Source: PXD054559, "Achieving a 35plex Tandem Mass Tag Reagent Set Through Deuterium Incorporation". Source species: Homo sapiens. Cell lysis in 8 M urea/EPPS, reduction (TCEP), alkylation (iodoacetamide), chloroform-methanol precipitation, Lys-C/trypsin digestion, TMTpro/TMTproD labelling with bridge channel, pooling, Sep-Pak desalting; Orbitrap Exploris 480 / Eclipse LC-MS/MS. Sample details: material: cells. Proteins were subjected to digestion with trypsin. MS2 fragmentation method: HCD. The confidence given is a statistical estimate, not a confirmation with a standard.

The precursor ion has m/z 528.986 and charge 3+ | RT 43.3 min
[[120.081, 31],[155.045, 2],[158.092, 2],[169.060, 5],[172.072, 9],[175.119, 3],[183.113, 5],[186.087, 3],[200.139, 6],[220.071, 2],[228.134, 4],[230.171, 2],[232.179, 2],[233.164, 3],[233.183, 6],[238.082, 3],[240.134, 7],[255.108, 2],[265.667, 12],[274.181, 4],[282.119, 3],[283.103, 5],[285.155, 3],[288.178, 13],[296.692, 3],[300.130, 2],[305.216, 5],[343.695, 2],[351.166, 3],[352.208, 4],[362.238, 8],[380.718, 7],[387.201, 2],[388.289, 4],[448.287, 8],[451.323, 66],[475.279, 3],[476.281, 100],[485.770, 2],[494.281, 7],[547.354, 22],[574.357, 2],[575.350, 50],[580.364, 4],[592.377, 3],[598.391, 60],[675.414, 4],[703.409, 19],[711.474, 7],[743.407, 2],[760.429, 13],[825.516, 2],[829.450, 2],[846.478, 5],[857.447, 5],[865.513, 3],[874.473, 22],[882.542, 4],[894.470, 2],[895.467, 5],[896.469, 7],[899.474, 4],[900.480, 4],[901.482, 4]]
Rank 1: [+304.2071]-GNVQGNLFK[+304.2071]
Confidence in the match: 0.99
Formula: C59[13C]14H119N15[15N]4O19; Monoisotopic mass: 1583.9281 Da; Protein: Pleckstrin-2 (PLEK2, Q9NYT0); Residues: 315-323; Species: Homo sapiens
Annotated peaks:
120.081	Imm-F
158.092	internal QG-CO
172.072	internal GN
186.087	internal QG
200.139	internal VQ-CO
228.134	internal VQ
285.155	internal VQG
300.130	internal QGN
305.216	cleaved tag
362.238	b1
448.287	a2
451.323	y1
476.281	b2
547.354	a3
575.350	b3
598.391	y2
675.414	a4
703.409	b4
711.474	y3
743.407	b5-NH3
760.429	b5
825.516	y4
846.478	a6
857.447	b6-NH3
865.513	y5-NH3
874.473	b6
882.542	y5